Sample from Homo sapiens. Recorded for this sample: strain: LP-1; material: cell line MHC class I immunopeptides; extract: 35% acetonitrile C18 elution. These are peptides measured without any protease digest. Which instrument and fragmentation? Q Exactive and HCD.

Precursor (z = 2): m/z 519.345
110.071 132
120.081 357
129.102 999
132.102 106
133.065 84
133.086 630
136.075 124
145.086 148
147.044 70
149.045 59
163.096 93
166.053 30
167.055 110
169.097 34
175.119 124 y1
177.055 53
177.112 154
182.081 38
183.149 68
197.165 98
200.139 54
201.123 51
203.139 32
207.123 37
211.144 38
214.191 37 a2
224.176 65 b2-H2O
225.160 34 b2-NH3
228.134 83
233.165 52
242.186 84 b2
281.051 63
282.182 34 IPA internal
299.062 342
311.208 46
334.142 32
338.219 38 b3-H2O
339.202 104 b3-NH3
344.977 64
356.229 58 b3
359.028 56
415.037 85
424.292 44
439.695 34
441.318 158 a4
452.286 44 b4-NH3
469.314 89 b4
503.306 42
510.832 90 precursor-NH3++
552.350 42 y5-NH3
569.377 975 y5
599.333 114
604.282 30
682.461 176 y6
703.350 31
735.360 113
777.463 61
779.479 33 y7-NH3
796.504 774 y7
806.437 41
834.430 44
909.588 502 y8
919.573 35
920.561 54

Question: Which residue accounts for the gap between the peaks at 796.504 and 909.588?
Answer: The residue matching the gap of 113.084 is leucine or isoleucine (L/I), residue mass 113.084.

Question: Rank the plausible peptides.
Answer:
- KLNIPAILR (confidence 99%)

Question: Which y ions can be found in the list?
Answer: y1, y5, y6, y7 and y8.